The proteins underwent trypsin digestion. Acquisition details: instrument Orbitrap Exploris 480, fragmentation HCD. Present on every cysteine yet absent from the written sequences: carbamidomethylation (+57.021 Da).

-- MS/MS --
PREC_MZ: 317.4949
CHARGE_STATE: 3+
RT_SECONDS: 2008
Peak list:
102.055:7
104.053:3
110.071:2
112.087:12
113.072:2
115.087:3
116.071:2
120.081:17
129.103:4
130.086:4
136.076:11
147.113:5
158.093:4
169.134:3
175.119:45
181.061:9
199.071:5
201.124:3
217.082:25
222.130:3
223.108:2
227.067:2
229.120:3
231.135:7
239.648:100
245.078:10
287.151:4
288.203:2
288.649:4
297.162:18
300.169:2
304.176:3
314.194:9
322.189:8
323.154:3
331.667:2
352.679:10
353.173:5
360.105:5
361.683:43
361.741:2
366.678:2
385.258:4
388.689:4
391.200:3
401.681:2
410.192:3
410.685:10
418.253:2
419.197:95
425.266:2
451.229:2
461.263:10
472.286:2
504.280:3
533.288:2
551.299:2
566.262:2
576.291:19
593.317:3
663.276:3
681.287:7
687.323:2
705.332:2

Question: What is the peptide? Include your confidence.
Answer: {"IDEDFRR": "99%"}

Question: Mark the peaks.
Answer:
mz,ion
102.055,immonium E
112.087,immonium R-NH3
120.081,immonium F
158.093,y1-NH3
175.119,y1
201.124,a2
217.082,DE-CO internal
227.067,DE-H2O internal
229.120,b2
231.135,y3-NH3^2
239.648,y3^2
245.078,DE internal
288.649,y4-NH3^2
297.162,y4^2
304.176,FR internal
314.194,y2-NH3
352.679,y5-H2O^2
353.173,y5-NH3^2
360.105,DED internal
361.683,y5^2
410.192,y6-H2O^2
410.685,y6-NH3^2
419.197,y6^2
461.263,y3-NH3
576.291,y4-NH3
593.317,y4
705.332,y5-NH3

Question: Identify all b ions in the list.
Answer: b2.

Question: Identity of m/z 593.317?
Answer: The signal at m/z 593.317 corresponds to y4, namely the last 4 residues (DFRR), charge 1+.

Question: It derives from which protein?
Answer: Apolipophorins (A0A8R2AHC4), residues 2428 to 2434; the same sequence is also encoded elsewhere (other genes: 2).

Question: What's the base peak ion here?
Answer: The identity of the m/z 239.648 peak is y3^2: the last 3 residues (FRR), charge 2+.